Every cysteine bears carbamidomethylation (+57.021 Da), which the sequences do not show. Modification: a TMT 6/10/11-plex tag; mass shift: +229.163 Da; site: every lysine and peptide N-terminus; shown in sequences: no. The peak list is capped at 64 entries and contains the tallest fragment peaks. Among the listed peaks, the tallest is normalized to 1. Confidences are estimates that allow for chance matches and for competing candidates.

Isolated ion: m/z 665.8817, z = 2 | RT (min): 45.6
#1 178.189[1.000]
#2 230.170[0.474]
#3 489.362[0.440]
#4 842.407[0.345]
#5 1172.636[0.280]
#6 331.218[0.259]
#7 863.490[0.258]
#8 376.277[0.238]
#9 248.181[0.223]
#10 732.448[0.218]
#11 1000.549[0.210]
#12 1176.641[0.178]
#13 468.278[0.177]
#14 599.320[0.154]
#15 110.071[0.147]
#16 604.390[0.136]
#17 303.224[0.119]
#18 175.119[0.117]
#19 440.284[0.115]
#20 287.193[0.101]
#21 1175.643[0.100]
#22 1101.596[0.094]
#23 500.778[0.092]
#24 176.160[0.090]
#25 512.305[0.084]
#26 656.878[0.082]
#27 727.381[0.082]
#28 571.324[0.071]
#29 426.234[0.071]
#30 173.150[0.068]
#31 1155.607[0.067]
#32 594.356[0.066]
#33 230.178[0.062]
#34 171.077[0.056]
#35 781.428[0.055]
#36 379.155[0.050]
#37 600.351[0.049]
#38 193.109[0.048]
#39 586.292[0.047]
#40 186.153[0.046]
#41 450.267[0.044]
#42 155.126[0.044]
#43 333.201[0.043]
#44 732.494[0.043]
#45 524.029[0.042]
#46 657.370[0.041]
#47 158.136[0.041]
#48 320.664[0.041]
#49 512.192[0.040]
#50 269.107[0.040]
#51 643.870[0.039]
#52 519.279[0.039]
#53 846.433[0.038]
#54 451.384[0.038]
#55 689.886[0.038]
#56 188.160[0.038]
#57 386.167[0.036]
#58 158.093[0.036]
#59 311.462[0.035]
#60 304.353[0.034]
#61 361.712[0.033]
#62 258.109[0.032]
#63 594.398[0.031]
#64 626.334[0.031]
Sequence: THMQDLK, probability 0.99
Modified residues: only the fixed ones
Intensity explained: 51%
Bonds covered: 6 of 6
Measured neutral mass: 1329.749 Da
Peak labels: 376.277 -> y1, 489.362 -> y2, 604.390 -> y3, 732.448 -> y4, 863.490 -> y5, 1000.549 -> y6, 500.778 -> y6(2+), 331.218 -> b1, 468.278 -> b2, 599.320 -> b3, 727.381 -> b4, 842.407 -> b5, 450.267 -> b2-H2O, 303.224 -> a1, 440.284 -> a2, 571.324 -> a3, 656.878 -> precursor-H2O(2+), 657.370 -> precursor-NH3(2+), 269.107 -> int HM, 512.192 -> int HMQD, 110.071 -> Imm-H, 230.170 -> whole tag

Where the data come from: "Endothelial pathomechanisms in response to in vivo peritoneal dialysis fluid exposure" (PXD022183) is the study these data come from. The sample originates from Homo sapiens. The enzyme used for digestion was trypsin. Spectra from Q Exactive, fragmentation method HCD.